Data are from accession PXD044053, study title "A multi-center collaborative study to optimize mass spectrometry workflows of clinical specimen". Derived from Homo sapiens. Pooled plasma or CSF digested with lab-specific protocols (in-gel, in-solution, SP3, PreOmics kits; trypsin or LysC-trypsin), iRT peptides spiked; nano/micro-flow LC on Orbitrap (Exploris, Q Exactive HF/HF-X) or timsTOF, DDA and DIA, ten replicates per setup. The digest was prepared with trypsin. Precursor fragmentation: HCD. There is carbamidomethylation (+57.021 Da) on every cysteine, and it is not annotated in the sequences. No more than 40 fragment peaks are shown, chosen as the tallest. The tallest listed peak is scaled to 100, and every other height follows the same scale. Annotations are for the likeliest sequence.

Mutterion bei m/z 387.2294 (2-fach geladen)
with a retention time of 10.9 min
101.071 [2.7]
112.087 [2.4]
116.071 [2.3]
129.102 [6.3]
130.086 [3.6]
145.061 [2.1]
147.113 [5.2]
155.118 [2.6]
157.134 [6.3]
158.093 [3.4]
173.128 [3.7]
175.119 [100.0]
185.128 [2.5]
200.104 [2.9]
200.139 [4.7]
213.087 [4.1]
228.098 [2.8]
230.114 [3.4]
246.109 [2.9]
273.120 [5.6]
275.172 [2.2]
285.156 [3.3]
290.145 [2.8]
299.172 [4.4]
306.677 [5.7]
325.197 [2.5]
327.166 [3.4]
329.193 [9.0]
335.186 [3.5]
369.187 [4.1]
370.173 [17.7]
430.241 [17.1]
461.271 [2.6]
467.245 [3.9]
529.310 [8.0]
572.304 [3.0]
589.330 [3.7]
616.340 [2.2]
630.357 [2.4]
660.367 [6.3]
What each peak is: y1 (147.113); y2 (275.172); y4 (461.271); y5 (589.330); y6 (660.367); b2 (185.128); y1-H2O (129.102); y1-NH3 (130.086); y5-NH3 (572.304); a2 (157.134); immonium Q (101.071)
Best candidate: LAQSVQK
Reliability: 0.90
PTMs: none
Explained intensity: 16%
Cleavages seen: 5 of 6
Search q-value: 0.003
Source protein: Hypoxia up-regulated protein 1 (HYOU1, Q9Y4L1)
Location: 716-722
Organism: Homo sapiens
Neutral mass: 772.444 Da
Order taken from the database: S4-V5
Apparently also in the isolation window: SGTVTPGR (2+), giving b2 (145.061); y1 (175.119); b3 (246.109); y3 (329.193); y4 (430.241); y5 (529.310); y6 (630.357)